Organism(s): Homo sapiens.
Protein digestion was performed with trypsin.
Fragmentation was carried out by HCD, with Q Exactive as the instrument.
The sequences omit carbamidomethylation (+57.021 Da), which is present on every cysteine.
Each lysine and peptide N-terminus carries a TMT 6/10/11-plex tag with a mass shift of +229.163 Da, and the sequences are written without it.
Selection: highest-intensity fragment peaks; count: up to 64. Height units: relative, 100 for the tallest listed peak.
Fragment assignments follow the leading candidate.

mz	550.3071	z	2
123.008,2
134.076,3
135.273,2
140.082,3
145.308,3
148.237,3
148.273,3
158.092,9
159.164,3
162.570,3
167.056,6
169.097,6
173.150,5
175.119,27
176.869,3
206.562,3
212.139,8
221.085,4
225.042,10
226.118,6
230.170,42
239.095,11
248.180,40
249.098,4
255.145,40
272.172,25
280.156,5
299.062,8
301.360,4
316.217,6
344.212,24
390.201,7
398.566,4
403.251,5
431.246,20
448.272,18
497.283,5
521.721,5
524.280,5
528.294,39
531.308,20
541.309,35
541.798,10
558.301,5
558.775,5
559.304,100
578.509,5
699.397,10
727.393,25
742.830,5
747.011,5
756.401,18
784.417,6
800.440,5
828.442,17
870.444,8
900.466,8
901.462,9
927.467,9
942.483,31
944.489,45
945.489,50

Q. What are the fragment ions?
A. y1 (175.12), y2 (272.17), y5 (541.31), y7 (756.40), b1 (344.21), b2 (431.25), b3 (559.30), b5 (727.39), b6 (828.44), y1-NH3 (158.09), y2-NH3 (255.15), y5-NH3 (524.28), a1 (316.22), a2 (403.25), a3 (531.31), a5 (699.40), precursor-NH3^2+ (541.80), PA internal (169.10), QP internal (226.12), whole tag (230.17)

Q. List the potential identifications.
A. NSQPATPR, secure

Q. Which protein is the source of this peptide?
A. Sterol 26-hydroxylase, mitochondrial (CYP27A1, Q02318), residues 452 to 459.

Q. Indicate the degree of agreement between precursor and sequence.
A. Error in ppm: +1.1 (calculated m/z 550.3065).

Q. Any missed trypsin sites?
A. Zero.